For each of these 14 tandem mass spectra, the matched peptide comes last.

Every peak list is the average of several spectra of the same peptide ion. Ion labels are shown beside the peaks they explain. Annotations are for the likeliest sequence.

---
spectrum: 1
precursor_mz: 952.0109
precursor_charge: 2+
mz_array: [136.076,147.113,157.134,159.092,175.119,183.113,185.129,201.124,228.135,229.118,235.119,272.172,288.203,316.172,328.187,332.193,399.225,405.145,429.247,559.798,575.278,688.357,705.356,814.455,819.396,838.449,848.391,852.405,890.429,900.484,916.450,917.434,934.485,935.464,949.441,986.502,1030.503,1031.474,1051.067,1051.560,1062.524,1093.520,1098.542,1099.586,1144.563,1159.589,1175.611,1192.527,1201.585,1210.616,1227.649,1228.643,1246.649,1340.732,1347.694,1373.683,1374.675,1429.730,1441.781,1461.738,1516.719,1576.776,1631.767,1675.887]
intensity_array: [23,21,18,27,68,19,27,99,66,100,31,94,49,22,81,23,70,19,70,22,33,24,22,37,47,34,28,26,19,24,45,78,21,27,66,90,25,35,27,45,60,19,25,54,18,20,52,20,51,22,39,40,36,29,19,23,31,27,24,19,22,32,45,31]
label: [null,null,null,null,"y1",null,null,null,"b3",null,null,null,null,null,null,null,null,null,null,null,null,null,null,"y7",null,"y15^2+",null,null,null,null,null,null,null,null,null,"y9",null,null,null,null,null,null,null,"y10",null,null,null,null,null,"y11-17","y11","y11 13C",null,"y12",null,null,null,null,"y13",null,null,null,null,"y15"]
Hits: {"GVAPHTLQIGDNNQIVAR": "good, 90%"}
Modified residues: none | Bonds covered: 8 of 17 | Order not fixed by the main ion series: G1-A3, P4-H5, G10-D11, N12-A17

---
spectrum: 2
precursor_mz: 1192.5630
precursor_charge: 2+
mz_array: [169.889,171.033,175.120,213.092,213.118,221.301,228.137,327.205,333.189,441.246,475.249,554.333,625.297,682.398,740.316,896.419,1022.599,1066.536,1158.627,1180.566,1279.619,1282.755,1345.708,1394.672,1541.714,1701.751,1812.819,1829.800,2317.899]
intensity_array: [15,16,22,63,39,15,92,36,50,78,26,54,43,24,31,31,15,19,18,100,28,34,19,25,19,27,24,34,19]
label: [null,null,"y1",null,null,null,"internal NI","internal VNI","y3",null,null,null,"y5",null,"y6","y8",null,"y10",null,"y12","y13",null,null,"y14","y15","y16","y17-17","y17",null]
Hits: {"[+58.0055]-LGVNIQC[+57.0215]FDVGGGLGVDYEGTR": "firm, 99%"}
Modified residues: carboxymethylation on the N-terminus and carbamidomethylation on C7 | Bonds covered: 12 of 21 | Order not fixed by the main ion series: L1-I5, G13-L14, G15-V16, Y18-E19, G20-T21

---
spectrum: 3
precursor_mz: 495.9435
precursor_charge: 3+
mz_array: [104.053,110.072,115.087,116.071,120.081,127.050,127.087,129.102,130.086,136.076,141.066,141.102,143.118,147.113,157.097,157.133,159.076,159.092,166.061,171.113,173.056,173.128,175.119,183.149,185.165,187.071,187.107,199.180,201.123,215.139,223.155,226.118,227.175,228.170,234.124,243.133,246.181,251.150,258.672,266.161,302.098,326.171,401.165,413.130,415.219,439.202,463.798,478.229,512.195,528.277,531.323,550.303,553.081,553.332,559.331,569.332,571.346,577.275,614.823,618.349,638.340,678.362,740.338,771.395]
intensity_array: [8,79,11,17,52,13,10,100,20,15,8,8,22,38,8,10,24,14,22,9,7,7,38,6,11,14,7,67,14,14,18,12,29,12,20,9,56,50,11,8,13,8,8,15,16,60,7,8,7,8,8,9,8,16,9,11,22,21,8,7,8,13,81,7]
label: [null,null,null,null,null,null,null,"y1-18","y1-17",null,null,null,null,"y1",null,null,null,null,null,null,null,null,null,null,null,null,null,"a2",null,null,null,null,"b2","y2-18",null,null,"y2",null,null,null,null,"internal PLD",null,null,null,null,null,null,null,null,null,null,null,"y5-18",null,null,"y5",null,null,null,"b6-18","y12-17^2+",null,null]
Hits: {"ILENGEVK[+31.9898]PLDVK": "good, 90%"}
Modified residues: dioxidation on K8 | Bonds covered: 4 of 12 | Order not fixed by the main ion series: E3-K8, P9-D11

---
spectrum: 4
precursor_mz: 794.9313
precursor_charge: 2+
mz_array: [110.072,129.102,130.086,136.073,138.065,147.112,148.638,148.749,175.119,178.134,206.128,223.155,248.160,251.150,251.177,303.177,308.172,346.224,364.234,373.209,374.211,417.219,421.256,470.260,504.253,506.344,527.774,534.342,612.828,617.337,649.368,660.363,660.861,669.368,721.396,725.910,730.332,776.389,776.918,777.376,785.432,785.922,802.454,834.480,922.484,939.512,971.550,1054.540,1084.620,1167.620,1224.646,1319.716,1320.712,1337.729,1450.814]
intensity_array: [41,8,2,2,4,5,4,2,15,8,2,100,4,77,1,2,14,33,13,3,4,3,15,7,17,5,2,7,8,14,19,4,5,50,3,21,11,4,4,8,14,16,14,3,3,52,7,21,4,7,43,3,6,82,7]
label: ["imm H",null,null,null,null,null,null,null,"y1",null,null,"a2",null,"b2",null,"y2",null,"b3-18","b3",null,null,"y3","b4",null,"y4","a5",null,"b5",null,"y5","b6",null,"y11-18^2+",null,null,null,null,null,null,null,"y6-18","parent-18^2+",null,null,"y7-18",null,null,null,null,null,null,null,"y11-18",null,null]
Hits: {"HILGLDHK[+58.0055]ISNQR": "firm, 99%"}
Modified residues: carboxymethylation on K8 | Bonds covered: 10 of 12 | Order not fixed by the main ion series: H1-I2, H7-K8

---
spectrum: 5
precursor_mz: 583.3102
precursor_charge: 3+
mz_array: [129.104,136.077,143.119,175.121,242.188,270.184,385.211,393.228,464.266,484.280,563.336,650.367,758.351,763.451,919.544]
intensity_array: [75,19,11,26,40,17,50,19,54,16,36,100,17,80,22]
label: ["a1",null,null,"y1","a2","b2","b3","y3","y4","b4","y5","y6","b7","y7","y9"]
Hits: {"[+57.0215]-VLDVGC[+57.0215]GAGVLSVAFAR": "firm, 99%"}
Modified residues: carbamidomethylation on the N-terminus and carbamidomethylation on C6 | Bonds covered: 11 of 16 | Order not fixed by the main ion series: V1-L2, G5-G7, G9-V10, F15-A16

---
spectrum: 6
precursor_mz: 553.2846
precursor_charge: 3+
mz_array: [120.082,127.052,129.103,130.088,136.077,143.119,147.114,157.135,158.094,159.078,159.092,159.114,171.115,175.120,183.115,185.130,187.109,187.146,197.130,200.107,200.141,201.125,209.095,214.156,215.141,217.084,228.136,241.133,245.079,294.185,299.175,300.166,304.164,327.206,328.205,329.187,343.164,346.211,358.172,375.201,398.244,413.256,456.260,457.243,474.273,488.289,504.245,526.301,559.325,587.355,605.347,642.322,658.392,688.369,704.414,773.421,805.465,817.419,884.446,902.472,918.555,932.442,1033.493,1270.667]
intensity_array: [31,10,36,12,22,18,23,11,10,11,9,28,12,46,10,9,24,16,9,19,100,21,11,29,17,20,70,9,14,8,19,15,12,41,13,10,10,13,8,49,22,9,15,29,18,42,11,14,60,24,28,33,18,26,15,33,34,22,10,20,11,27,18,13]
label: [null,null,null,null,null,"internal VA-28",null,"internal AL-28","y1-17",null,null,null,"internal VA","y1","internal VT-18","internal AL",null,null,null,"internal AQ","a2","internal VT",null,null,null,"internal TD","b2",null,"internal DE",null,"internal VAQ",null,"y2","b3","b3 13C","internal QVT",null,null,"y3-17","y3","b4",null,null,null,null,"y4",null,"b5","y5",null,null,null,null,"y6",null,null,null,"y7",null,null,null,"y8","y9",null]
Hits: {"[+57.0215]-GLVAQVTDEEALAER": "firm, 99%"}
Modified residues: carbamidomethylation on the N-terminus | Bonds covered: 13 of 14 | Order not fixed by the main ion series: G1-L2

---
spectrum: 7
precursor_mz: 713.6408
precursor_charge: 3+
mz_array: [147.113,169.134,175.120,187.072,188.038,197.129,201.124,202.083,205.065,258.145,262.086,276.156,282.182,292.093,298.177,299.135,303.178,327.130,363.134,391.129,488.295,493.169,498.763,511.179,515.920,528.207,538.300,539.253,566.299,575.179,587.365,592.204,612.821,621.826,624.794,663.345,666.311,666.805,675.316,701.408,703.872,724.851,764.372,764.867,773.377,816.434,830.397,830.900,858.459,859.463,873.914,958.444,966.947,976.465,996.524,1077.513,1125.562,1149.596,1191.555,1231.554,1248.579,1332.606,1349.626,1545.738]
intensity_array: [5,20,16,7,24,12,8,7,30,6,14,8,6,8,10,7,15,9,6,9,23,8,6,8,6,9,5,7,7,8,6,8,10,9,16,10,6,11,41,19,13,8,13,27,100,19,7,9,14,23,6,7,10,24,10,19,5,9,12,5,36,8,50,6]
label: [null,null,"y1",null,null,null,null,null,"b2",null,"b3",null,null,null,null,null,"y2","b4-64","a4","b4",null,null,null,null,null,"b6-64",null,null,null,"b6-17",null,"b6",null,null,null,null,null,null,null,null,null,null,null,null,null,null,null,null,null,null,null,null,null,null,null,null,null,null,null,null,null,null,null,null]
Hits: {"GM[+15.9949]GESNPVTGNTC[+58.0055]DNVK[+58.0055]QR": "good, 90%"}
Modified residues: oxidation on M2, carboxymethylation on C13 and carboxymethylation on K17 | Bonds covered: 6 of 18 | Order not fixed by the main ion series: G1-M2, S5-N6, P7-K17

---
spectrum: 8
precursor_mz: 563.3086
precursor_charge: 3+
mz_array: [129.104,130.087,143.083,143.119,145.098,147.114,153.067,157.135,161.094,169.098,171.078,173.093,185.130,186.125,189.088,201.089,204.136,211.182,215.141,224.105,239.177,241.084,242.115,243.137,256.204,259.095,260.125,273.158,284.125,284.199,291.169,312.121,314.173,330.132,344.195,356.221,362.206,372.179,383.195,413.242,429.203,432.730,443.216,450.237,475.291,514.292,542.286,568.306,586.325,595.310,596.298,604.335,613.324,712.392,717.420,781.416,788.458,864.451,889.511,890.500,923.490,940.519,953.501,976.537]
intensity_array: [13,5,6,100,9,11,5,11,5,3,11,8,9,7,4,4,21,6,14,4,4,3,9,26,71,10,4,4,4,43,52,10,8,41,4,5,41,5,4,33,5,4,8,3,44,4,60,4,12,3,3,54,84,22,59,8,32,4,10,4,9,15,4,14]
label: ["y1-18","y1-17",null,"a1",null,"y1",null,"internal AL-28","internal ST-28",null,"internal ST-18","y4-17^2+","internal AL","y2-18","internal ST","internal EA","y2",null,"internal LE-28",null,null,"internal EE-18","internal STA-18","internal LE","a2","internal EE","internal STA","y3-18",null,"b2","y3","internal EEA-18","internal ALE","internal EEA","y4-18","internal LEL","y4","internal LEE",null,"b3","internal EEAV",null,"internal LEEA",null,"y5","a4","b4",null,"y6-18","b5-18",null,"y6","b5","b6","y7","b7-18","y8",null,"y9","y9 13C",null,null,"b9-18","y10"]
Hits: {"[+57.0215]-ILEEAVSTALELASGK": "firm, 99%"}
Modified residues: carbamidomethylation on the N-terminus | Bonds covered: 14 of 15 | Order not fixed by the main ion series: I1-L2

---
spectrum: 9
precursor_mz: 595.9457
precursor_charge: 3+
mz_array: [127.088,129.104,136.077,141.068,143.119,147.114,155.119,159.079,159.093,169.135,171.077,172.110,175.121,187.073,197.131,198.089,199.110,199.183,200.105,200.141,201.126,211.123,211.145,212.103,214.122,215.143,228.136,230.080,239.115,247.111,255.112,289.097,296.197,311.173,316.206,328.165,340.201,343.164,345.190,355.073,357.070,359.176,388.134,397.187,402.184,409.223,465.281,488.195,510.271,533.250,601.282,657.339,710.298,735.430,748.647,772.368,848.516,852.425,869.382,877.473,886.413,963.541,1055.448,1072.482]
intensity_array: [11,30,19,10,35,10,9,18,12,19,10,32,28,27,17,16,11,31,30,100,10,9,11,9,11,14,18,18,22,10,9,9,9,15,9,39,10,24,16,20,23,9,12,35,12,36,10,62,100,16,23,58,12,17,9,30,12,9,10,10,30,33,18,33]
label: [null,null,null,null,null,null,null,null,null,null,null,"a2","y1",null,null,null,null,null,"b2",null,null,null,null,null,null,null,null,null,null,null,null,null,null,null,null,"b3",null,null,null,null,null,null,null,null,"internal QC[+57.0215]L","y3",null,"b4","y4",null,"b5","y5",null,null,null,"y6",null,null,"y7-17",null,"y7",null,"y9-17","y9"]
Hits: {"[+57.0215]-AAQC[+57.0215]LLGENDFTSFR": "firm, 99%"}
Modified residues: carbamidomethylation on the N-terminus and carbamidomethylation on C4 | Bonds covered: 11 of 14 | Order not fixed by the main ion series: A1-A2, G7-E8, S13-F14

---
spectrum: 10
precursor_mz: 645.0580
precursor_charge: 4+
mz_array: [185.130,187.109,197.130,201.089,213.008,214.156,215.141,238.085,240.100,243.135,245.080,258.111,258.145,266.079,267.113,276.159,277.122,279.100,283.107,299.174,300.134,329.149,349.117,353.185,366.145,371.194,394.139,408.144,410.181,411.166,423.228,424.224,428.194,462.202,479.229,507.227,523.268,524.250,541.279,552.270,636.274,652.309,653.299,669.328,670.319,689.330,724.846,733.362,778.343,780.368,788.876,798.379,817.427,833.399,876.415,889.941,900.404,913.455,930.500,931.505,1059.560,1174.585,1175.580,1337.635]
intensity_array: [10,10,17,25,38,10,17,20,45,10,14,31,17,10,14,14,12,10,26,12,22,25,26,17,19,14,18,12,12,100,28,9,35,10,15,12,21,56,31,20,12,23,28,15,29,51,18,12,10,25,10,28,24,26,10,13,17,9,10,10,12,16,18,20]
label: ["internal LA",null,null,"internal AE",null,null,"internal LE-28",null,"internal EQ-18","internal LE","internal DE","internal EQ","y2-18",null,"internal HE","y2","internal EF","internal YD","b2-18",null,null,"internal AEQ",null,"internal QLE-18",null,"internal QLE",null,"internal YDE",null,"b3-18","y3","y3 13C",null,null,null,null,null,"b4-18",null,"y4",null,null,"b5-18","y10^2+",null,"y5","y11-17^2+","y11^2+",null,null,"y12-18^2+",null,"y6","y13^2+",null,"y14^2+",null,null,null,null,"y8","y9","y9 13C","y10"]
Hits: {"[+58.0055]-QNQLEQLAEQYDELKHEFEK": "firm, 99%"}
Modified residues: carboxymethylation on the N-terminus | Bonds covered: 11 of 19 | Order not fixed by the main ion series: Q1-Q6, A8-E9, E13-L14, E19-K20

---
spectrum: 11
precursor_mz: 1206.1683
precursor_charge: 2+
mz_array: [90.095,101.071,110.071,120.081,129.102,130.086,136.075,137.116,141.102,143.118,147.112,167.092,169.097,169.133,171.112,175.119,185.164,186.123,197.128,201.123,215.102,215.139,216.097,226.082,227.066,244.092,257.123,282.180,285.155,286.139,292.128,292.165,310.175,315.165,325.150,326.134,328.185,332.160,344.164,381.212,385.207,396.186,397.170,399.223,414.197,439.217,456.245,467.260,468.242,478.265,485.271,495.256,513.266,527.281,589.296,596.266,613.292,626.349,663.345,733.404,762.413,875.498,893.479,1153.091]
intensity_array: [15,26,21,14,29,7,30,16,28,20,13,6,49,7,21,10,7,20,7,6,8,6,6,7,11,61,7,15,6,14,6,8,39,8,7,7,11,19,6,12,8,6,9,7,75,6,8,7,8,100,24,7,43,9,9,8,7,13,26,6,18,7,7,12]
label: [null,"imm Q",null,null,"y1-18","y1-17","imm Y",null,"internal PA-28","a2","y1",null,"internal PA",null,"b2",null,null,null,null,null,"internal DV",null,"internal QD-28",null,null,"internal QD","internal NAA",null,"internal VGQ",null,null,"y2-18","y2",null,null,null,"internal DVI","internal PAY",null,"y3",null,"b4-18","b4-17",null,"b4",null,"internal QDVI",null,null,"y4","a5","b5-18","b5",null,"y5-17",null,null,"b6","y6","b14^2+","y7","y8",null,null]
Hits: {"AVQDVILK[+58.0055]NGALNAAIVGQPAYK": "firm, 99%"}
Modified residues: carboxymethylation on K8 | Bonds covered: 12 of 22 | Order not fixed by the main ion series: A1-V2, Q3-D4, L7-A14, G18-Q19

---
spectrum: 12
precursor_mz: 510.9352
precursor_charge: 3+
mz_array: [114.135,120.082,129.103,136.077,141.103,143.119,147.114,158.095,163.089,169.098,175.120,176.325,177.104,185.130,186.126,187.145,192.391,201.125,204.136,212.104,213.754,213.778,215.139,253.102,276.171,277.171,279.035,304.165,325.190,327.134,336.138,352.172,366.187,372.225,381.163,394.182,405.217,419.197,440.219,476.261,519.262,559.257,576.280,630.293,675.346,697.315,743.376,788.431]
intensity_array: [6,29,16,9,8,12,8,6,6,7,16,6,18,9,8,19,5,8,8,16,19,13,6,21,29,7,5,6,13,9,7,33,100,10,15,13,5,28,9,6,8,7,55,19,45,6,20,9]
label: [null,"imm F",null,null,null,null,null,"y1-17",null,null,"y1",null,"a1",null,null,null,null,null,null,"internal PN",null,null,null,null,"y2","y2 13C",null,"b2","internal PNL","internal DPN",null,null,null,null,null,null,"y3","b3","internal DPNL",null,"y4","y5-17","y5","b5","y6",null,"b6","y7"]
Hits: {"[+57.0215]-FVDPNLLVGNETR": "firm, 98%"}
Modified residues: carbamidomethylation on the N-terminus | Bonds covered: 10 of 12 | Order not fixed by the main ion series: F1-V2, P4-N5

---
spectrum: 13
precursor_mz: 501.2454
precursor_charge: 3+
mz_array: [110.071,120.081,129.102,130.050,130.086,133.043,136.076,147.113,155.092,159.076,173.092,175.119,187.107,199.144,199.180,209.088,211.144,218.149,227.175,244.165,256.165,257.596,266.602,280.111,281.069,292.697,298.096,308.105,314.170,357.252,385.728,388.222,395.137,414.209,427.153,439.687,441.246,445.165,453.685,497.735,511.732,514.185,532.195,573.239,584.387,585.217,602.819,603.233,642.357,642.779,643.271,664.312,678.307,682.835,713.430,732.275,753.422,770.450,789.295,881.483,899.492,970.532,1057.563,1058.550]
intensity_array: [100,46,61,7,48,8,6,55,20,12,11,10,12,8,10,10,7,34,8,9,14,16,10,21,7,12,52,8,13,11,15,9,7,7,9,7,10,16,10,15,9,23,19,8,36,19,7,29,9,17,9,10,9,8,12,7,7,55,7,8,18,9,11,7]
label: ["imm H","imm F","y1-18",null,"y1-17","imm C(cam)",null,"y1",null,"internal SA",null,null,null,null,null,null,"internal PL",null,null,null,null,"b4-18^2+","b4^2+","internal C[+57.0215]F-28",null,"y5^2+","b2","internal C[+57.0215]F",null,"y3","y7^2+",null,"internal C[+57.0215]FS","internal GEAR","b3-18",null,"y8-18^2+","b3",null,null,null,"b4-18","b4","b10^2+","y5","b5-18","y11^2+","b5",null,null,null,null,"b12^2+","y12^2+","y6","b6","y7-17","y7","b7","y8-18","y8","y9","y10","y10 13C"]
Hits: {"HC[+57.0215]FSAEGEARPLK": "firm, 99%"}
Modified residues: carbamidomethylation on C2 | Bonds covered: 10 of 12 | Order not fixed by the main ion series: A9-R10, P11-L12

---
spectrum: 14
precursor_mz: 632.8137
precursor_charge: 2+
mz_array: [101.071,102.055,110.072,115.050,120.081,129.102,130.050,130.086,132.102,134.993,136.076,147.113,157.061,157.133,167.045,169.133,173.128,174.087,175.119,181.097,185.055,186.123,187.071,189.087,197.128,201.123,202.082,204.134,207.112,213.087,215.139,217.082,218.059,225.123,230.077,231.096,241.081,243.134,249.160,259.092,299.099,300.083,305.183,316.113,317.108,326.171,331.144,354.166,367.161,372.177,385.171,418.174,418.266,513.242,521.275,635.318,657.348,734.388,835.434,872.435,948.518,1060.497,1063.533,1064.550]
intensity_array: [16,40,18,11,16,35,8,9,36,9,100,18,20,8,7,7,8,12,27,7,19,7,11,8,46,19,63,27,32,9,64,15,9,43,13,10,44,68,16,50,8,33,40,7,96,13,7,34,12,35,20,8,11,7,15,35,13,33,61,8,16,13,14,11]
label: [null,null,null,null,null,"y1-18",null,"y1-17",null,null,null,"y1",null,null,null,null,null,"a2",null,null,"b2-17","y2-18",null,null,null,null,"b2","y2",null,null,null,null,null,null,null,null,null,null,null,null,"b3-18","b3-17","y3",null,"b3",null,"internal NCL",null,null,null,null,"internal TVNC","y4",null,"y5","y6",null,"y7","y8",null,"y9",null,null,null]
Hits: {"SNDLTVNCLTGK": "firm, 99%"}
Modified residues: none | Bonds covered: 10 of 11 | Order not fixed by the main ion series: S1-N2

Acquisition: The biological source of the sample is Escherichia coli. Method used for fragmentation: HCD.